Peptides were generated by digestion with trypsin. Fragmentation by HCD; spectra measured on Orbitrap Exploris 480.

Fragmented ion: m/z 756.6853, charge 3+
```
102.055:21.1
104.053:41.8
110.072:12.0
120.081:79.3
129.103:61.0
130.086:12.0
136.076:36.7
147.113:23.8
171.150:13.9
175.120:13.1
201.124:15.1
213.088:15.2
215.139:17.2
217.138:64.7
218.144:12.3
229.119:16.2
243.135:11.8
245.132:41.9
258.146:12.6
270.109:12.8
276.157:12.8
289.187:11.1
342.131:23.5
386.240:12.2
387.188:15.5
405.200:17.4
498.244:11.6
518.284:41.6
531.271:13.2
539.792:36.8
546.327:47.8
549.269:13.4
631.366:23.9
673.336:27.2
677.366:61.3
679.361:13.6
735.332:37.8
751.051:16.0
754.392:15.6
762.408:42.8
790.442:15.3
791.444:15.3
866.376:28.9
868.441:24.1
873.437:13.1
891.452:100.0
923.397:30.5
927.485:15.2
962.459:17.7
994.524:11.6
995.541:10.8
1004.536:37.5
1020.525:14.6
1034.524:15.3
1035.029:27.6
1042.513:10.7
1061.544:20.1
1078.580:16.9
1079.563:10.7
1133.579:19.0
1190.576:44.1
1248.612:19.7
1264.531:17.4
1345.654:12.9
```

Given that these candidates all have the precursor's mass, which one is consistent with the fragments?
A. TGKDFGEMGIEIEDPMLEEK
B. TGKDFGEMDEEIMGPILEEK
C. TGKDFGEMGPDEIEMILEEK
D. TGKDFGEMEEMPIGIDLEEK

TGKDFGEMGPDEIEMILEEK, option C.

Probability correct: 0.99
Matched peaks:
147.113  y1
276.157  y2
405.200  y3
518.284  y4
631.366  y5
762.408  y6
891.452  y7
1004.536  y8
1133.579  y9
1248.612  y10
1345.654  y11
673.336  y11^2
549.269  b5
735.332  b7
866.376  b8
923.397  b9
1264.531  b12
129.103  y1-H2O
130.086  y1-NH3
258.146  y2-H2O
387.188  y3-H2O
873.437  y7-H2O
213.088  internal-PD
215.139  internal-EI-CO
217.138  internal-MI-CO
243.135  internal-EI
245.132  internal-MI
270.109  internal-GPD
342.131  internal-PDE
102.055  imm(E)
104.053  imm(M)
120.081  imm(F)